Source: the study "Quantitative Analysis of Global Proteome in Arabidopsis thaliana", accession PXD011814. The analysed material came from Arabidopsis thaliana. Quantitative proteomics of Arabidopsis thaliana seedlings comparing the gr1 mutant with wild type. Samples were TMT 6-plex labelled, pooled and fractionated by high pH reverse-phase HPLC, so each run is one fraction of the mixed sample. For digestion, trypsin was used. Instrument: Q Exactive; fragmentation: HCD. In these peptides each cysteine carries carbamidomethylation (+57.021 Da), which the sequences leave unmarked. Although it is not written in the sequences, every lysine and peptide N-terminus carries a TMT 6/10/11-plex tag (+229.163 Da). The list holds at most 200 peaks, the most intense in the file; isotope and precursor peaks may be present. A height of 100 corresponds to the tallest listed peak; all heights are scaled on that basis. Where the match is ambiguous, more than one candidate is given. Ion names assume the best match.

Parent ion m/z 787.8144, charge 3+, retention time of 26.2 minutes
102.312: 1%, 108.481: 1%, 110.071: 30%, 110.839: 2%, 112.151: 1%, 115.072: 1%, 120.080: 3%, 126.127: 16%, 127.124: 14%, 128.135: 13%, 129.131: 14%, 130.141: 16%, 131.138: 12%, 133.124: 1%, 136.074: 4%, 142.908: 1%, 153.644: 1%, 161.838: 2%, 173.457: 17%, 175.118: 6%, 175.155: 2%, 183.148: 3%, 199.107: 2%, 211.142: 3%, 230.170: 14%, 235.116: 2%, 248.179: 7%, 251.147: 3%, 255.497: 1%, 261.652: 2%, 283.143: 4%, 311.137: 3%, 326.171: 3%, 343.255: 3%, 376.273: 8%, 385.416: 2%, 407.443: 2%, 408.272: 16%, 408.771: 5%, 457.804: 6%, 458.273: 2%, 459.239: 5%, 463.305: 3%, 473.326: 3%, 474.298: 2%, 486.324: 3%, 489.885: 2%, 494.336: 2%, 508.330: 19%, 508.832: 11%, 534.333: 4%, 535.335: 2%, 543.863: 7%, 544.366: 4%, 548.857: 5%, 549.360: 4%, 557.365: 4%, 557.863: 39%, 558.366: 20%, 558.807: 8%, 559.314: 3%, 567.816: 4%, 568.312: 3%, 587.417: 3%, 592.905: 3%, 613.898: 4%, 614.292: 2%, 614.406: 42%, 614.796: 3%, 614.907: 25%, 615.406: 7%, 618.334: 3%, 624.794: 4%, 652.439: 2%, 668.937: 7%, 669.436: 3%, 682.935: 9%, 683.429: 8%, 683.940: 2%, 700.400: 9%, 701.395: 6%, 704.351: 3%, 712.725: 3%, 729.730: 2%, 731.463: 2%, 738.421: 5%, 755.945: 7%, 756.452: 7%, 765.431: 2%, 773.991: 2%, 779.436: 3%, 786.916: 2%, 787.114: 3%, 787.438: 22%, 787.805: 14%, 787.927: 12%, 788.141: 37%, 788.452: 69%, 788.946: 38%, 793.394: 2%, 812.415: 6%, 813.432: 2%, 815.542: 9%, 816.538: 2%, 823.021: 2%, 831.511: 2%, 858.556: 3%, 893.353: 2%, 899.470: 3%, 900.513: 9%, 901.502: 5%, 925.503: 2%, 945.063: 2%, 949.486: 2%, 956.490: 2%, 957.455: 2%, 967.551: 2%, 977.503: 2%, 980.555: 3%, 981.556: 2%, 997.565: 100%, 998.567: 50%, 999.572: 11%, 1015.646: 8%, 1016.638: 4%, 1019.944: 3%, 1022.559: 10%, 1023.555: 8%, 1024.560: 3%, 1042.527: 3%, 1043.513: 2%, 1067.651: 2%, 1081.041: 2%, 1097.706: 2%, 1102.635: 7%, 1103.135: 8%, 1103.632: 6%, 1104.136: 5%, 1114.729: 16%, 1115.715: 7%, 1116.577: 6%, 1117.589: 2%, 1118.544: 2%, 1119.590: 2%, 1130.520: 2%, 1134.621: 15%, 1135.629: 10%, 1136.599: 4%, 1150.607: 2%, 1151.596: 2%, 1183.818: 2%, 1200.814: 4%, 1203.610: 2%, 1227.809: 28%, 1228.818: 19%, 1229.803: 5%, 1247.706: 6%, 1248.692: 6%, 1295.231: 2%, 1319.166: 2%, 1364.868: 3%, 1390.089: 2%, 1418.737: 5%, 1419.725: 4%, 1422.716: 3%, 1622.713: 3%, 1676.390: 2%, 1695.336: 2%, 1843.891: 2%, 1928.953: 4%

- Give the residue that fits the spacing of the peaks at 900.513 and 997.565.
  The peaks are 97.052 apart, matching proline (P) with residue mass 97.053.

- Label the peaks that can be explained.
  175.118 y1
474.298 y4
700.400 y6
900.513 y8
997.565 y9
1134.621 y10
567.816 y10++
1247.706 y11
587.417 b1
815.542 b3
408.272 b3++
457.804 b4++
1015.646 b5
508.330 b5++
1114.729 b6
557.863 b6++
1227.809 b7
614.406 b7++
1364.868 b8
682.935 b8++
731.463 b9++
831.511 b11++
980.555 y9-NH3
558.807 y10-H2O++
765.431 y14-NH3++
1097.706 b6-NH3
548.857 b6-H2O++
823.021 b11-NH3++
183.148 PL-CO internal
211.142 PL internal
235.116 HP internal
251.147 LH internal
326.171 PEV internal
110.071 Imm-H
230.170 tag ion
126.127 reporter
127.124 reporter
128.135 reporter
129.131 reporter
130.141 reporter
131.138 reporter
408.771 b3++ isotope
508.832 b5++ isotope
549.360 b6-H2O++ isotope
558.366 b6++ isotope
559.314 y10-H2O++ isotope
568.312 y10++ isotope
614.907 b7++ isotope
615.406 b7++ 2nd isotope
816.538 b3 isotope
981.556 y9-NH3 isotope
998.567 y9 isotope
999.572 y9 2nd isotope
1135.629 y10 isotope
1228.818 b7 isotope

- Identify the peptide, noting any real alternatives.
  KLDVTVLHPLSPEVISR
Est. probability: 0.99

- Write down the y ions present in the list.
  y1, y4, y6, y8, y9, y10 and y11.

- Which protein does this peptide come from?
  protein-synthesizing GTPase (At1g04170, A0A384KBB6), residues 14 to 30; number of other genes with the same peptide: 1.